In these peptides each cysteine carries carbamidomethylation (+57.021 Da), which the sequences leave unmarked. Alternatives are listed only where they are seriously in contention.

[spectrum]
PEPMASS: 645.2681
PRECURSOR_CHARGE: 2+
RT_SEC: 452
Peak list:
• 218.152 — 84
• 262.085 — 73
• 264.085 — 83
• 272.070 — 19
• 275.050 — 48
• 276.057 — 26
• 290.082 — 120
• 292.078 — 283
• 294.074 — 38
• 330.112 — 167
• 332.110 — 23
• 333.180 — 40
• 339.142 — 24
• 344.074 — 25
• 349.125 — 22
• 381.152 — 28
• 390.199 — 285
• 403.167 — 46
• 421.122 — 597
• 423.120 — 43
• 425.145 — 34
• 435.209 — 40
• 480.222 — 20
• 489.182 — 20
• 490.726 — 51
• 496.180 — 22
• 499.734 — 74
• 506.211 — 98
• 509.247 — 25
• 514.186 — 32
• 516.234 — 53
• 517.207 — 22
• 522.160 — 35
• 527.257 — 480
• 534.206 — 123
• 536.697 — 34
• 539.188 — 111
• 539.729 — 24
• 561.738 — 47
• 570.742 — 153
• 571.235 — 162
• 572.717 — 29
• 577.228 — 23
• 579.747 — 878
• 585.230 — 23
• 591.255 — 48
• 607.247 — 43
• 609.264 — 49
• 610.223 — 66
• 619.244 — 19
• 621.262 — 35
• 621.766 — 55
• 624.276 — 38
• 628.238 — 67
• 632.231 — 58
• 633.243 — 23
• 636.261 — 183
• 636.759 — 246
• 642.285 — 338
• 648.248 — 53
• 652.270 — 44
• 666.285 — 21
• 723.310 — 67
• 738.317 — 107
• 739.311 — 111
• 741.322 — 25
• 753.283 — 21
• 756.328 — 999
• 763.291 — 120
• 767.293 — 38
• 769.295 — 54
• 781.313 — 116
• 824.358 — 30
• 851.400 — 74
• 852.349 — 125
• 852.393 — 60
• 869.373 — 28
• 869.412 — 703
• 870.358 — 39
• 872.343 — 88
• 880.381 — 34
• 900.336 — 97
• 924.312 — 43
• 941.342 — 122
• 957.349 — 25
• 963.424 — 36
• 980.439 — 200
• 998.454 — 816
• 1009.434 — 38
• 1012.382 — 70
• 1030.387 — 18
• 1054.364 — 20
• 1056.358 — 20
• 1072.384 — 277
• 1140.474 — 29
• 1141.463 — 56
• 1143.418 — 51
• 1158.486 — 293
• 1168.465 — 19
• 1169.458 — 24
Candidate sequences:
1. MCEINDHGDAK, probability 99%
PTMs: only the fixed ones; Elemental formula: C50H80N16O20S2; Matched intensity: 77%; Bonds covered: 10 of 10; Observed mass: 1288.522 Da
Fragment matches: y2 (218.15) | y3 (333.18) | y4 (390.20) | y5 (527.26) | y6 (642.29) | y7 (756.33) | y8 (869.41) | y8++ (435.21) | y9 (998.45) | y9++ (499.73) | y10 (1158.49) | y10++ (579.75) | b2 (292.08) | b3 (421.12) | b4 (534.21) | b5 (648.25) | b7 (900.34) | b8 (957.35) | b9 (1072.38) | b9++ (536.70) | b10 (1143.42) | y5-H2O (509.25) | y6-H2O (624.28) | y7-H2O (738.32) | y8-H2O (851.40) | y8-NH3 (852.39) | y9-H2O (980.44) | y9-H2O++ (490.73) | y10-H2O (1140.47) | y10-NH3 (1141.46) | y10-H2O++ (570.74) | y10-NH3++ (571.24) | b9-H2O (1054.36) | a2 (264.09) | a4 (506.21) | a7 (872.34) | prec-H2O++ (636.26) | prec-NH3++ (636.76) | int(CE-CO) (262.09) | int(CE-H2O) (272.07) | int(CE) (290.08) | int(HGDA) (381.15) | int(CEI) (403.17) | int(DHGD) (425.15) | int(INDH) (480.22) | int(CEIN) (517.21)

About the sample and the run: The analysed material came from Adineta vaga. Experimental condition: material: whole animal soluble protein extract. Cleavage enzyme: trypsin. Acquisition was done on timsTOF Pro.